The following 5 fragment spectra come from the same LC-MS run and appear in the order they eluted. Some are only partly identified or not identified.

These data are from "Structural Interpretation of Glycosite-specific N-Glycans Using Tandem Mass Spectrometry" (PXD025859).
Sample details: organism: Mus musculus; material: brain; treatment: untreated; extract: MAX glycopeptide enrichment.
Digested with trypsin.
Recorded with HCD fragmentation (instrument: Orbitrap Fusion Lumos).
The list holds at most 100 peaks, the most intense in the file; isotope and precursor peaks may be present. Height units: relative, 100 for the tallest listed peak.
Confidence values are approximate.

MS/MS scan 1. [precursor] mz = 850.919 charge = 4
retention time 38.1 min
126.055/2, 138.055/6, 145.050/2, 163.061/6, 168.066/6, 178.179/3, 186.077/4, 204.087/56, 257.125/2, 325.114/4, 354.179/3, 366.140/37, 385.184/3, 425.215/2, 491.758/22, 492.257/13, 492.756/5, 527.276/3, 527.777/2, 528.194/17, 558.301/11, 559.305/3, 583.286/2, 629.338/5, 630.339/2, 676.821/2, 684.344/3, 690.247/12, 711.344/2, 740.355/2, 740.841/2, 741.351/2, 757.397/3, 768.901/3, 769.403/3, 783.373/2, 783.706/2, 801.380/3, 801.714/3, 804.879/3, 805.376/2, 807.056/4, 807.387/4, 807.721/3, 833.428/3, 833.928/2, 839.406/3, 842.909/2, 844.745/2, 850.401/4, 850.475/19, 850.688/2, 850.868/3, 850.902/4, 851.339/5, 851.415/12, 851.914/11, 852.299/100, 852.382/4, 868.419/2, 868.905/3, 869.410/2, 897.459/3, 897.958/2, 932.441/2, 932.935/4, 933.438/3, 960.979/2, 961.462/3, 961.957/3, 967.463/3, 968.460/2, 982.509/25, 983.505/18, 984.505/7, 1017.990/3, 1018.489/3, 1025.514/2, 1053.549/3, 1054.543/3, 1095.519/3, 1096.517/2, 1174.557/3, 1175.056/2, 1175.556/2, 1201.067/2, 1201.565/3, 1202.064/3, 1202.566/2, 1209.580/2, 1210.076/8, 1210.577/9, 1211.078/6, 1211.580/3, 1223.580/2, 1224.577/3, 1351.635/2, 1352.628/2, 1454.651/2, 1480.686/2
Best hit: QPQTQQQQQQQQ(+0.98)QQQGLGQQAPQQAPSQAR - uncertain; or PQQTQQQQQQQQ(+0.98)QQQGLGQQAPQQAPSQAR - outside chance; or QPQTQQQQQQQQQ(+0.98)QQGLGQQAPQQAPSQAR - outside chance
Annotated peaks for the first candidate:
- 354.18: b(3)
- 385.18: internal QQQ
- 425.22: internal QQAP
- 491.76: y(9) 2+
- 492.26: y(9) 2+ isotope
- 492.76: y(9) 2+ 2nd isotope
- 527.28: y(10) 2+
- 527.78: y(10) 2+ isotope
- 558.30: y(5)
- 559.31: y(5) isotope
- 583.29: b(5)
- 629.34: y(6)
- 630.34: y(6) isotope
- 711.34: b(6)
- 757.40: y(7)
- 768.90: y(15) 2+
- 769.40: y(15) 2+ isotope
- 839.41: b(7)
- 960.98: y(18) 2+
- 967.46: b(8)
- 968.46: b(8) isotope
- 982.51: y(9)
- 983.51: y(9) isotope
- 984.51: y(9) 2nd isotope
- 1025.51: y(19) 2+
- 1053.55: y(10)
- 1095.52: b(9)
- 1096.52: b(9) isotope
- 1223.58: b(10)
- 1224.58: b(10) isotope
- 1351.64: b(11)
- 1352.63: b(11) isotope
- 1480.69: b(12)

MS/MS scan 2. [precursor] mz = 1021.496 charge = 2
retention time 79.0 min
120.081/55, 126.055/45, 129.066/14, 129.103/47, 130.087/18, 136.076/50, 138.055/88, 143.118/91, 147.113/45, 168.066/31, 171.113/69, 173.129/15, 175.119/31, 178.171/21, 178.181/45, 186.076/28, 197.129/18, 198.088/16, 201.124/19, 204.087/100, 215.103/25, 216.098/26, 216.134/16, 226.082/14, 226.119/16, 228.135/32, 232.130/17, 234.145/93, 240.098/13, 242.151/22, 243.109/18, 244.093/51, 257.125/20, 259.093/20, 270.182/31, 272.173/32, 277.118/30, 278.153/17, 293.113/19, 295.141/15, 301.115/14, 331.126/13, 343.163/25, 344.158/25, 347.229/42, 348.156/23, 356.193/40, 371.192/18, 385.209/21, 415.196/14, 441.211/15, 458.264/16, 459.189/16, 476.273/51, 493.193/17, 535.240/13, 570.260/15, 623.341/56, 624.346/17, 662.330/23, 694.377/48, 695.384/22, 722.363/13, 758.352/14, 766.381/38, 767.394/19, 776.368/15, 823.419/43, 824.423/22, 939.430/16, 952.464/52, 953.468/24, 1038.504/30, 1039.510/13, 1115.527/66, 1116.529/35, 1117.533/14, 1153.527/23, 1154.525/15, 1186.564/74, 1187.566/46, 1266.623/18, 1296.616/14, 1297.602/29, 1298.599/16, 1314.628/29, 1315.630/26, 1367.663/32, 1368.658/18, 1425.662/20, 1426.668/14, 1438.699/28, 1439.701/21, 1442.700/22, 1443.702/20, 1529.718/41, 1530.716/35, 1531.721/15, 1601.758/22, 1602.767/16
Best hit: GIVDQSQQAYQ(+0.98)EAFEISK - secure
Annotated peaks:
- 120.08: F immonium
- 129.10: y(1)-H2O
- 130.09: y(1)-NH3
- 136.08: Y immonium
- 143.12: a(2)
- 147.11: y(1)
- 171.11: b(2)
- 216.13: y(2)-H2O
- 234.15: y(2)
- 270.18: b(3)
- 331.13: internal DQS
- 343.16: internal VDQ
- 344.16: internal QSQ
- 347.23: y(3)
- 348.16: internal EAF
- 385.21: b(4)
- 415.20: internal SQQA
- 458.26: y(4)-H2O
- 476.27: y(4)
- 493.19: internal AYQ(+0.98)E
- 623.34: y(5)
- 624.35: y(5) isotope
- 694.38: y(6)
- 695.38: y(6) isotope
- 823.42: y(7)
- 824.42: y(7) isotope
- 952.46: y(8)
- 953.47: y(8) isotope
- 1115.53: y(9)
- 1116.53: y(9) isotope
- 1117.53: y(9) 2nd isotope
- 1186.56: y(10)
- 1187.57: y(10) isotope
- 1296.62: y(11)-H2O
- 1297.60: y(11)-NH3
- 1298.60: y(11)-NH3 isotope
- 1314.63: y(11)
- 1315.63: y(11) isotope
- 1425.66: y(12)-NH3
- 1426.67: y(12)-NH3 isotope
- 1529.72: y(13)
- 1530.72: y(13) isotope
- 1531.72: y(13) 2nd isotope

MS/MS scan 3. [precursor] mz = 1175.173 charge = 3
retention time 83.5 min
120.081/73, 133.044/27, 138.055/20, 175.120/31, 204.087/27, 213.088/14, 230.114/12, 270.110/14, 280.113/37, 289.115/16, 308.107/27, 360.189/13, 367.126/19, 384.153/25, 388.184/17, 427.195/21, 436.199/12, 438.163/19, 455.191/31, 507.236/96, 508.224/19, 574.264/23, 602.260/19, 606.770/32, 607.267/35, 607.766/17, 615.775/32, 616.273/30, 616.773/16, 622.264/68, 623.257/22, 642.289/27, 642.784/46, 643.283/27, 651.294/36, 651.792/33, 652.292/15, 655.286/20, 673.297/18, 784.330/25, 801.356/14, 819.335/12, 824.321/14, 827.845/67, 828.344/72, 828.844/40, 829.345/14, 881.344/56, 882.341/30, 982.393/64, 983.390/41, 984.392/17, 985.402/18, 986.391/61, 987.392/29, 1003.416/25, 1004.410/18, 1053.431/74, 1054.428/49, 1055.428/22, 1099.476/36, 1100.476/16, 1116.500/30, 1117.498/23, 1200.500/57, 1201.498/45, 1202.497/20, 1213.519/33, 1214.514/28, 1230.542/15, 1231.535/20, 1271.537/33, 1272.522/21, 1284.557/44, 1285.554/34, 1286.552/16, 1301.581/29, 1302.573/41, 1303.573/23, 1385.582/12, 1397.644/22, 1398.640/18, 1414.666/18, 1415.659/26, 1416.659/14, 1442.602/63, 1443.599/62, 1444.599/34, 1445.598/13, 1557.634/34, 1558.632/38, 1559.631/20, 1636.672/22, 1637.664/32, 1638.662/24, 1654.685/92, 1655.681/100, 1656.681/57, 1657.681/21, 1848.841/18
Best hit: QTFTGHESDINAIC(+57.02)FFPN(+0.98)GNAFATGSDDATC(+57.02)R with an M+1 precursor - favoured
Annotated peaks:
- 120.08: F immonium
- 133.04: C(cam) immonium
- 175.12: y(1)
- 213.09: b(2)-NH3
- 230.11: b(2)
- 270.11: internal PN(+0.98)G
- 280.11: internal C(+57.02)F-CO
- 308.11: internal C(+57.02)F
- 384.15: internal PN(+0.98)GN
- 436.20: y(3)
- 455.19: internal PN(+0.98)GNA
- 507.24: y(4)
- 602.26: internal PN(+0.98)GNAF
- 606.77: b(11)-H2O 2+
- 607.27: b(11)-NH3 2+
- 607.77: b(11)-NH3 2+ isotope
- 615.78: b(11) 2+
- 616.27: b(11) 2+ isotope
- 616.77: b(11) 2+ 2nd isotope
- 622.26: y(5)
- 642.29: b(12)-H2O 2+
- 642.78: b(12)-NH3 2+
- 643.28: b(12)-NH3 2+ isotope
- 651.29: b(12) 2+
- 651.79: b(12) 2+ isotope
- 652.29: b(12) 2+ 2nd isotope
- 655.29: b(6)-NH3
- 784.33: b(7)-NH3
- 801.36: b(7)
- 819.34: y(16)-NH3 2+
- 824.32: y(7)
- 827.85: y(16) 2+
- 828.34: y(16) 2+ isotope
- 828.84: y(16) 2+ 2nd isotope
- 829.35: y(16) 2+ 3rd isotope
- 881.34: y(8)
- 882.34: y(8) isotope
- 982.39: y(9)
- 983.39: y(9) isotope
- 984.39: y(9) 2nd isotope
- 985.40: b(9)-H2O
- 986.39: b(9)-NH3
- 987.39: b(9)-NH3 isotope
- 1003.42: b(9)
- 1053.43: y(10)
- 1054.43: y(10) isotope
- 1055.43: y(10) 2nd isotope
- 1099.48: b(10)-NH3
- 1100.48: b(10)-NH3 isotope
- 1116.50: b(10)
- 1117.50: b(10) isotope
- 1200.50: y(11)
- 1201.50: y(11) isotope
- 1202.50: y(11) 2nd isotope
- 1213.52: b(11)-NH3
- 1214.51: b(11)-NH3 isotope
- 1230.54: b(11)
- 1271.54: y(12)
- 1284.56: b(12)-NH3
- 1285.55: b(12)-NH3 isotope
- 1286.55: b(12)-NH3 2nd isotope
- 1301.58: b(12)
- 1302.57: b(12) isotope
- 1303.57: b(12) 2nd isotope
- 1385.58: y(13)
- 1397.64: b(13)-NH3
- 1398.64: b(13)-NH3 isotope
- 1414.67: b(13)
- 1415.66: b(13) isotope
- 1416.66: b(13) 2nd isotope
- 1442.60: y(14)
- 1443.60: y(14) isotope
- 1444.60: y(14) 2nd isotope
- 1445.60: y(14) 3rd isotope
- 1557.63: y(15)
- 1558.63: y(15) isotope
- 1559.63: y(15) 2nd isotope
- 1636.67: y(16)-H2O
- 1637.66: y(16)-NH3
- 1638.66: y(16)-NH3 isotope
- 1654.69: y(16)
- 1655.68: y(16) isotope
- 1656.68: y(16) 2nd isotope
- 1657.68: y(16) 3rd isotope

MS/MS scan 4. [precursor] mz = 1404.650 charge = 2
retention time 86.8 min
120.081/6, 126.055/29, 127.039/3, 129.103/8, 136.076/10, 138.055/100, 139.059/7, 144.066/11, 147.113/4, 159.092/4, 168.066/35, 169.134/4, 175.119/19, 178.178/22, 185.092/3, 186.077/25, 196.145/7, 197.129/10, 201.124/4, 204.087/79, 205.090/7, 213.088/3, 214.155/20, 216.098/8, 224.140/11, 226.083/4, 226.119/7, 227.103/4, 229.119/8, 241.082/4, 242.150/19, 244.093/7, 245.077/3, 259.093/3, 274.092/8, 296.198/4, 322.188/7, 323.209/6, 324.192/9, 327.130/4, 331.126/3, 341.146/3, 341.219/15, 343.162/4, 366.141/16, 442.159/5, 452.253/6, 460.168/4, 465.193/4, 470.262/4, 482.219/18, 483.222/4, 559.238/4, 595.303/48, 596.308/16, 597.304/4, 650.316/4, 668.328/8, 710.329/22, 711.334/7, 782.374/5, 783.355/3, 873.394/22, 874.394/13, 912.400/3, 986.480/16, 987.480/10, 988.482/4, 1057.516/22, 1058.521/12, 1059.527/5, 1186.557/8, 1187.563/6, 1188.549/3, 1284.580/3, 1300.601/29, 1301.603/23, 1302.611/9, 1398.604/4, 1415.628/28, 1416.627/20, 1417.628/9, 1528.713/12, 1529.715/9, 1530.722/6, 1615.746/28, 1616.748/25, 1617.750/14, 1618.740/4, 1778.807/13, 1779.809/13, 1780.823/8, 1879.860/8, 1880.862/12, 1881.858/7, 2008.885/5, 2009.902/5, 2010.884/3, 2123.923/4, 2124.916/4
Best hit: QLVENTDETYSIDNEALYDIC(+57.02)FR - secure
Annotated peaks:
- 120.08: F immonium
- 136.08: Y immonium
- 175.12: y(1)
- 201.12: internal SI
- 214.16: a(2)
- 216.10: internal NT
- 224.14: b(2)-H2O
- 226.08: internal EN-H2O
- 229.12: internal VE
- 242.15: b(2)
- 244.09: internal EN
- 245.08: internal DE
- 322.19: y(2)
- 323.21: b(3)-H2O
- 324.19: b(3)-NH3
- 331.13: internal NTD
- 341.22: b(3)
- 343.16: internal VEN
- 452.25: b(4)-H2O
- 460.17: internal ENTD
- 465.19: y(3)-NH3
- 470.26: b(4)
- 482.22: y(3)
- 483.22: y(3) isotope
- 595.30: y(4)
- 596.31: y(4) isotope
- 668.33: b(6)-NH3
- 710.33: y(5)
- 711.33: y(5) isotope
- 782.37: b(7)-H2O
- 783.36: b(7)-NH3
- 873.39: y(6)
- 874.39: y(6) isotope
- 912.40: b(8)-NH3
- 986.48: y(7)
- 987.48: y(7) isotope
- 988.48: y(7) 2nd isotope
- 1057.52: y(8)
- 1058.52: y(8) isotope
- 1059.53: y(8) 2nd isotope
- 1186.56: y(9)
- 1187.56: y(9) isotope
- 1300.60: y(10)
- 1301.60: y(10) isotope
- 1302.61: y(10) 2nd isotope
- 1398.60: y(11)-NH3
- 1415.63: y(11)
- 1416.63: y(11) isotope
- 1417.63: y(11) 2nd isotope
- 1528.71: y(12)
- 1529.72: y(12) isotope
- 1530.72: y(12) 2nd isotope
- 1615.75: y(13)
- 1616.75: y(13) isotope
- 1617.75: y(13) 2nd isotope
- 1778.81: y(14)
- 1779.81: y(14) isotope
- 1780.82: y(14) 2nd isotope
- 1879.86: y(15)
- 1880.86: y(15) isotope
- 1881.86: y(15) 2nd isotope
- 2008.89: y(16)
- 2009.90: y(16) isotope
- 2123.92: y(17)
- 2124.92: y(17) isotope

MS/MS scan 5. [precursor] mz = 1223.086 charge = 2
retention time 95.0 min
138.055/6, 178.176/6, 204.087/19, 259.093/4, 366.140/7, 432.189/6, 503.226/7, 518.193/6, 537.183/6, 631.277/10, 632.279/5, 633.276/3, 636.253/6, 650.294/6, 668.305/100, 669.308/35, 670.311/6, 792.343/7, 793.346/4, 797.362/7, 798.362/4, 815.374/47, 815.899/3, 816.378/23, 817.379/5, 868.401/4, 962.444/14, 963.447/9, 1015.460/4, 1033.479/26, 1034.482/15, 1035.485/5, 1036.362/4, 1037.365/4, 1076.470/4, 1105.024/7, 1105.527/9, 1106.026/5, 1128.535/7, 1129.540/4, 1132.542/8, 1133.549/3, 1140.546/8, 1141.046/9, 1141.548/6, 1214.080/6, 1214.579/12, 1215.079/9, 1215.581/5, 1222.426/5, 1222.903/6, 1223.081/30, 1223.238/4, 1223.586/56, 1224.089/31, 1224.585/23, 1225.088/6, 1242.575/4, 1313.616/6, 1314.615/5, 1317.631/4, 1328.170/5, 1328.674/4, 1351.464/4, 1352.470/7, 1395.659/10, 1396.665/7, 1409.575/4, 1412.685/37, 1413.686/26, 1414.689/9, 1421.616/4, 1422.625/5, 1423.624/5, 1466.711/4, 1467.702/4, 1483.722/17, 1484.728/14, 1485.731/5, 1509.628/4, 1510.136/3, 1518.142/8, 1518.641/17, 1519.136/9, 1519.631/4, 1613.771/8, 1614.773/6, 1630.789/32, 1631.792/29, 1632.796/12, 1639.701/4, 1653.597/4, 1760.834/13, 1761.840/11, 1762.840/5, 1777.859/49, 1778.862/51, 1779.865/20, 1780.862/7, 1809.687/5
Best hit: QTFIGHESDINAVAFFPNGYAF - secure
Annotated peaks:
- 432.19: internal PNGY
- 503.23: internal PNGYA
- 668.31: y(6)
- 669.31: y(6) isotope
- 670.31: y(6) 2nd isotope
- 815.37: y(7)
- 815.90: b(15) 2+
- 816.38: y(7) isotope
- 817.38: y(7) 2nd isotope
- 962.44: y(8)
- 963.45: y(8) isotope
- 1015.46: b(9)
- 1033.48: y(9)
- 1034.48: y(9) isotope
- 1035.49: y(9) 2nd isotope
- 1105.02: b(20) 2+
- 1105.53: b(20) 2+ isotope
- 1106.03: b(20) 2+ 2nd isotope
- 1128.54: b(10)
- 1129.54: b(10) isotope
- 1132.54: y(10)
- 1133.55: y(10) isotope
- 1140.55: b(21) 2+
- 1141.05: b(21) 2+ isotope
- 1141.55: b(21) 2+ 2nd isotope
- 1214.08: precursor-H2O 2+
- 1214.58: precursor-NH3 2+
- 1215.08: precursor-NH3 2+ isotope
- 1215.58: precursor-NH3 2+ 2nd isotope
- 1223.08: precursor 2+
- 1223.59: precursor 2+ isotope
- 1224.09: precursor 2+ 2nd isotope
- 1224.59: precursor 2+ 3rd isotope
- 1242.58: b(11)
- 1313.62: b(12)
- 1314.62: b(12) isotope
- 1317.63: y(12)
- 1395.66: b(13)-NH3
- 1396.67: b(13)-NH3 isotope
- 1412.69: b(13)
- 1413.69: b(13) isotope
- 1414.69: b(13) 2nd isotope
- 1483.72: b(14)
- 1484.73: b(14) isotope
- 1485.73: b(14) 2nd isotope
- 1613.77: b(15)-NH3
- 1614.77: b(15)-NH3 isotope
- 1630.79: b(15)
- 1631.79: b(15) isotope
- 1632.80: b(15) 2nd isotope
- 1760.83: b(16)-NH3
- 1761.84: b(16)-NH3 isotope
- 1762.84: b(16)-NH3 2nd isotope
- 1777.86: b(16)
- 1778.86: b(16) isotope
- 1779.87: b(16) 2nd isotope
- 1780.86: b(16) 3rd isotope